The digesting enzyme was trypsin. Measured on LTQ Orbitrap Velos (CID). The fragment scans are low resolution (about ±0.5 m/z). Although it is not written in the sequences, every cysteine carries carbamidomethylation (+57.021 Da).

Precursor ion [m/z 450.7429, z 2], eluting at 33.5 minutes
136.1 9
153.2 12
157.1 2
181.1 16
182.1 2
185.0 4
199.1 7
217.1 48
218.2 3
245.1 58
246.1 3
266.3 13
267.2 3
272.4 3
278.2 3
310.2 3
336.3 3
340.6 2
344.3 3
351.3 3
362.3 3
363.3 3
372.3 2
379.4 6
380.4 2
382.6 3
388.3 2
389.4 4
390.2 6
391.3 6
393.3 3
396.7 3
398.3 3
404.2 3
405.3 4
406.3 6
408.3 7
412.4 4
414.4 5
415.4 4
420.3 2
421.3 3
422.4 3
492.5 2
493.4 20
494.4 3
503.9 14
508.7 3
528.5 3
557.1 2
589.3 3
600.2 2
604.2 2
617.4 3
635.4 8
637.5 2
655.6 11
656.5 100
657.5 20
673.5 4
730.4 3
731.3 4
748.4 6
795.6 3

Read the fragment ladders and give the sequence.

With a charge of 2+, the precursor at m/z 450.7429 amounts to 899.471 Da as a neutral molecule.

Here is the y series, read from the C-terminus and starting from water plus a proton (19.018):
y 153.2: +134.2 = residues left unassigned
y 266.3: +113.1 = L/I
y 379.4: +113.1 = L/I
y 493.4: +114.0 = N
y 656.5: +163.1 = Y
End of the y ladder to MH+: 244.0 = a gap (could be D + E, or F + P, or L/I + M, or M(+15.99) + P, in either order)

b ladder from the N-terminus, baseline proton = 1.007:
b2 245.1: +244.1 = a gap (could be D + E, or F + P, or L/I + M, or M(+15.99) + P, in either order)
b3 408.3: +163.2 = Y
b5 635.4: +227.1 = a gap (could be A + R, or K/Q + V, or L/I + N, in either order)
b6 748.4: +113.0 = L/I
Between the last b ion and the whole peptide (MH+ - H2O): 134.1 = residues left unassigned

Sequence with mass gaps: <gap 244.1>YNLL<gap 134.2>. Read L as L or I.

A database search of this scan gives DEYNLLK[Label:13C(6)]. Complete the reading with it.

The gap of 244.1 is DE, calculated 244.070.
The gap of 134.2 is K[Label:13C(6)], calculated 134.115.
Whole peptide: calculated 899.470 Da, measured 899.471.

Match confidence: high
Ions assigned: 656.5 (y5); 245.1 (b2); 217.1 (a2); 657.5 (y5 M+1); 493.4 (y4); 266.3 (y2); 153.2 (y1); 136.1 (Imm-Y); 635.4 (b5); 408.3 (b3); 379.4 (y3); 748.4 (b6); 390.2 (b3-H2O); 731.3 (b6-NH3); 494.4 (y4 M+1); 617.4 (b5-H2O); 730.4 (b6-H2O); 380.4 (y3 M+1)